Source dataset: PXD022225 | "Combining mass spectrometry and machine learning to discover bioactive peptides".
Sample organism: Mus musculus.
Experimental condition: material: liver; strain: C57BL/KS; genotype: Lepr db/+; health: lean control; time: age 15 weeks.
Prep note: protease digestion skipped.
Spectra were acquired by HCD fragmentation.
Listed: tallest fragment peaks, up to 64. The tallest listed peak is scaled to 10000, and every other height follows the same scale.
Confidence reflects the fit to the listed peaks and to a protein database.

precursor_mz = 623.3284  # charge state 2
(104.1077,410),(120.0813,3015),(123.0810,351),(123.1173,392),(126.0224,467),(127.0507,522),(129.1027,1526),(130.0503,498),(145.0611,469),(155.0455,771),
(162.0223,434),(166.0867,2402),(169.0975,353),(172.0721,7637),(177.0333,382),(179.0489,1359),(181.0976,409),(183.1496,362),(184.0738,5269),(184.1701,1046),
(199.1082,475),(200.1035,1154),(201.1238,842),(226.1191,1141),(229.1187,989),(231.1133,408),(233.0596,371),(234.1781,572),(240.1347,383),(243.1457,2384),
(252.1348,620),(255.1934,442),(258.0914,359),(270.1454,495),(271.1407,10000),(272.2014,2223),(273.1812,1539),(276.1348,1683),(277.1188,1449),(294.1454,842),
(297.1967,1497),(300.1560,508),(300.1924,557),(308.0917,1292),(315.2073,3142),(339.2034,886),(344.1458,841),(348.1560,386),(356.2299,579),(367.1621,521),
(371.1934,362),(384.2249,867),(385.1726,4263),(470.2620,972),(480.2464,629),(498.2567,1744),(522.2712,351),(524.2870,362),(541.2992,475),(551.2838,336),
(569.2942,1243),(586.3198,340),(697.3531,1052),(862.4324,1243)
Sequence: GNVLPTADIAQF (prob. 90%)
Modifications: none; Elemental formula: C56H88N14O18; Mass error: +1.7 ppm; Bond coverage: 5 of 11; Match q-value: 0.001; From protein: ADP-ribosylation factor GTPase-activating protein 2 (Arfgap2, Q99K28); Organism: Mus musculus; Observed mass: 1244.642 Da; Stretches of unproven order: G1-N2, P5-A10
Assignments:
(104.1077,410) ?,(120.0813,3015) F immonium,(123.0810,351) ?,(123.1173,392) ?,(126.0224,467) ?,(127.0507,522) ?,(129.1027,1526) ?,(130.0503,498) ?,(145.0611,469) ?,(155.0455,771) b2-NH3,
(162.0223,434) ?,(166.0867,2402) y1,(169.0975,353) ?,(172.0721,7637) b2,(177.0333,382) ?,(179.0489,1359) ?,(181.0976,409) ?,(183.1496,362) ?,(184.0738,5269) ?,(184.1701,1046) ?,
(199.1082,475) ?,(200.1035,1154) ?,(201.1238,842) ?,(226.1191,1141) ?,(229.1187,989) ?,(231.1133,408) ?,(233.0596,371) ?,(234.1781,572) ?,(240.1347,383) ?,(243.1457,2384) a3,
(252.1348,620) internal PTA-H2O,(255.1934,442) ?,(258.0914,359) ?,(270.1454,495) internal PTA,(271.1407,10000) b3,(272.2014,2223) ?,(273.1812,1539) ?,(276.1348,1683) y2-H2O,(277.1188,1449) y2-NH3,(294.1454,842) y2,
(297.1967,1497) ?,(300.1560,508) internal ADI,(300.1924,557) ?,(308.0917,1292) ?,(315.2073,3142) ?,(339.2034,886) ?,(344.1458,841) ?,(348.1560,386) y3-NH3,(356.2299,579) a4,(367.1621,521) ?,
(371.1934,362) internal ADIA,(384.2249,867) b4,(385.1726,4263) internal PTAD,(470.2620,972) ?,(480.2464,629) ?,(498.2567,1744) internal PTADI,(522.2712,351) ?,(524.2870,362) ?,(541.2992,475) ?,(551.2838,336) ?,
(569.2942,1243) internal PTADIA,(586.3198,340) ?,(697.3531,1052) ?,(862.4324,1243) y8